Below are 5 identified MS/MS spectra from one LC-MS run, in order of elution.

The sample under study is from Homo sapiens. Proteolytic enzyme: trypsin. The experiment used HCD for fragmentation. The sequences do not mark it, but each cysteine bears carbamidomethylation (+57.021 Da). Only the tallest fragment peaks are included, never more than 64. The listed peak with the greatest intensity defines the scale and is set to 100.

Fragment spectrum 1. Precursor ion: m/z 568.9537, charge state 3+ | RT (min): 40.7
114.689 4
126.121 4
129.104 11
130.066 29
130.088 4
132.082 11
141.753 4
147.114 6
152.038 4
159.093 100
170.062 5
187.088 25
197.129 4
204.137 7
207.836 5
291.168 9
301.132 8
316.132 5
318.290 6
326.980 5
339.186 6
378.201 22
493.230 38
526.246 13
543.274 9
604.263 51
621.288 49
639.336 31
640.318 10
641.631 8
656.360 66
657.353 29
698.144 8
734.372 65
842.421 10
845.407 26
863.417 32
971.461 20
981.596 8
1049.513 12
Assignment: KNWNIWQ[Deamidated]IQDSSGK [high, 99%]
Precursor error: +7.3 ppm; Stretches of unproven order: K1-N4
Assignments: y(1)-H2O+ (129.104), y(1)-NH3+ (130.088), y(1)+ (147.114), imm W (159.093), y(2)+ (204.137), y(3)+ (291.168), NW internal (301.132), WQ[Deamidated] internal (316.132), y(4)+ (378.201), y(5)+ (493.230), b(4)-NH3+ (526.246), b(4)+ (543.274), y(6)-NH3+ (604.263), y(6)+ (621.288), b(5)-NH3+ (639.336), b(5)+ (656.360), y(7)+ (734.372), y(8)-H2O+ (845.407), y(8)+ (863.417)

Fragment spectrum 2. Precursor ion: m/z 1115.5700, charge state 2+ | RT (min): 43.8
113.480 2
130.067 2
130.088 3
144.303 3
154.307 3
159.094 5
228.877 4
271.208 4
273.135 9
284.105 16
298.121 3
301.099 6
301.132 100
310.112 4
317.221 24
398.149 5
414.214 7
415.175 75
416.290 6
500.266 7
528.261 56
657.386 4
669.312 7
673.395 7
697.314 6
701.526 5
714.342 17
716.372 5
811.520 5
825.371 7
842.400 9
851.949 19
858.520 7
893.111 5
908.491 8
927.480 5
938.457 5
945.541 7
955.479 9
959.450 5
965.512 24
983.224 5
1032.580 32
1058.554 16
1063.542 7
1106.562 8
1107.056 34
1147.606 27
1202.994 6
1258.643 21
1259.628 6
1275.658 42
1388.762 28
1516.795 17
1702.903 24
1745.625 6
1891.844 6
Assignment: NWNIWQIQDSSGKEQVGIK [high, 99%]
Precursor error: +3.4 ppm; Stretches of unproven order: G12-K13, E14-Q15, G17-K19
Assignments: y(1)-NH3+ (130.088), imm W (159.094), a(2)+ (273.135), b(2)-NH3+ (284.105), b(2)+ (301.132), y(3)+ (317.221), b(3)-NH3+ (398.149), WNI internal (414.214), b(3)+ (415.175), y(4)+ (416.290), a(4)+ (500.266), b(4)+ (528.261), y(6)+ (673.395), b(5)-NH3+ (697.314), b(5)+ (714.342), b(6)-NH3+ (825.371), b(6)+ (842.400), y(15)++ (851.949), y(8)+ (858.520), y(16)++ (908.491), b(7)-NH3+ (938.457), y(9)+ (945.541), b(7)+ (955.479), y(17)++ (965.512), y(10)+ (1032.580), y(18)++ (1058.554), p-H2O++ (1106.562), p-NH3++ (1107.056), y(11)+ (1147.606), y(12)-NH3+ (1258.643), y(12)+ (1275.658), y(13)+ (1388.762), y(14)+ (1516.795), y(15)+ (1702.903)

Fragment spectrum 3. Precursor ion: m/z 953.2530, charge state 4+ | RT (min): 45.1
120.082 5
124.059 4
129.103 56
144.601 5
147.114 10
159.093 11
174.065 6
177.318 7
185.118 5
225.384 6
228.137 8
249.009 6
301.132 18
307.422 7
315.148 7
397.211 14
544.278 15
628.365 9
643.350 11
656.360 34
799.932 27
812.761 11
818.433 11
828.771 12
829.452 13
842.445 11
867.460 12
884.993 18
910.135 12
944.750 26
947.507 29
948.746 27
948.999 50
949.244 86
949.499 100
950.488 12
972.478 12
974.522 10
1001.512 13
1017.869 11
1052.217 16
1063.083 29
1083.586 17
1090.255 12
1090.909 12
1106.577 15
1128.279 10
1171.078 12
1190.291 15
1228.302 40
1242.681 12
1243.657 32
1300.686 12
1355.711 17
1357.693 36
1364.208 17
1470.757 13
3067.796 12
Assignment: KNWNIWQIQDSSGKEQVGIKINGQTQSVVFSYK [fairly high, 90%]
Precursor error: +7.7 ppm; Stretches of unproven order: K1-I5, Q9-D10, S11-K14, E15-V17, G18-I19, G23-Q26, S27-V28, S31-Y32
Assignments: imm F (120.082), y(1)-H2O+ (129.103), y(1)+ (147.114), imm W (159.093), NI internal (228.137), NW internal (301.132), WQ internal (315.148), y(3)+ (397.211), y(4)+ (544.278), a(5)+ (628.365), y(5)+ (643.350), b(5)+ (656.360), y(14)++ (799.932), b(21)+++ (818.433), y(23)+++ (828.771), y(7)+ (829.452), b(6)+ (842.445), y(16)++ (884.993), y(26)+++ (947.507), p-H2O++++ (948.746), p-NH3++++ (948.999), p-NH3++++ isotope (949.244), p-NH3++++ 2nd isotope (949.499), y(28)+++ (1052.217), y(19)++ (1063.083), b(8)+ (1083.586), b(19)++ (1106.577), y(23)++ (1242.681), y(11)+ (1243.657), y(25)-NH3++ (1355.711), y(12)+ (1357.693), y(25)++ (1364.208), y(13)+ (1470.757)

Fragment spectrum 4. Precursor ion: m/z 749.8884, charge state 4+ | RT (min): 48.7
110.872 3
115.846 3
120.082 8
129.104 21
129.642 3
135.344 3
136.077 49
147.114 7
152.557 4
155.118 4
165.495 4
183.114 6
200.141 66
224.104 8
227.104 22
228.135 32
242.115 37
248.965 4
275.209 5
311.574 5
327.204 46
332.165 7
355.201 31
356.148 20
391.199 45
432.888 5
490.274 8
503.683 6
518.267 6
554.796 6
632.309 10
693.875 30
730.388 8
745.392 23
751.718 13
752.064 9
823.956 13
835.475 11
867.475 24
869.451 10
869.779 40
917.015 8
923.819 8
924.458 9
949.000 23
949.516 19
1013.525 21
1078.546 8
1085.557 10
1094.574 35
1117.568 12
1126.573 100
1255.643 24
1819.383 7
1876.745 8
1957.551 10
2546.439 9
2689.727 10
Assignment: NLYPSGLPEEYSFLTTFRM[Oxidation]TGSTLKK [fairly high, 90%]
Precursor error: +8.1 ppm; Stretches of unproven order: N1-L2, P4-G6, P8-E9, F13-L14, T15-L24
Assignments: imm F (120.082), y(1)-H2O+ (129.104), imm Y (136.077), y(1)+ (147.114), a(2)+ (200.141), PSG-H2O internal (224.104), PE internal (227.104), b(2)+ (228.135), PSG internal (242.115), y(2)+ (275.209), PSGL internal (355.201), PEE internal (356.148), b(3)+ (391.199), b(6)+ (632.309), y(12)++ (693.875), b(7)+ (745.392), y(14)++ (823.956), y(15)-CH4SO++ (835.475), y(15)++ (867.475), y(23)+++ (869.451), y(16)++ (949.000), y(17)++ (1013.525), y(19)-CH4SO++ (1094.574), y(19)-H2O++ (1117.568), y(19)++ (1126.573)

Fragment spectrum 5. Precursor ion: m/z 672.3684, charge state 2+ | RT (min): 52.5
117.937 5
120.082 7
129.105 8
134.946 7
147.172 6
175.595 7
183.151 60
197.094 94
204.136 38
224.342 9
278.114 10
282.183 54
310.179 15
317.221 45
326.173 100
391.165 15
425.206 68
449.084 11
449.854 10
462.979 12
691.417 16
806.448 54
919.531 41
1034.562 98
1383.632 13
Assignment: [Acetyl]-GPIDIDGFAVLGK [high, 99%]
Precursor error: +6.7 ppm; Stretches of unproven order: G1-P2, G7-V10, G12-K13
Assignments: imm F (120.082), y(1)-H2O+ (129.105), b(2)+ (197.094), y(2)+ (204.136), a(3)+ (282.183), b(3)+ (310.179), y(3)+ (317.221), PID internal (326.173), DGFA internal (391.165), b(4)+ (425.206), y(7)+ (691.417), y(8)+ (806.448), y(9)+ (919.531), y(10)+ (1034.562)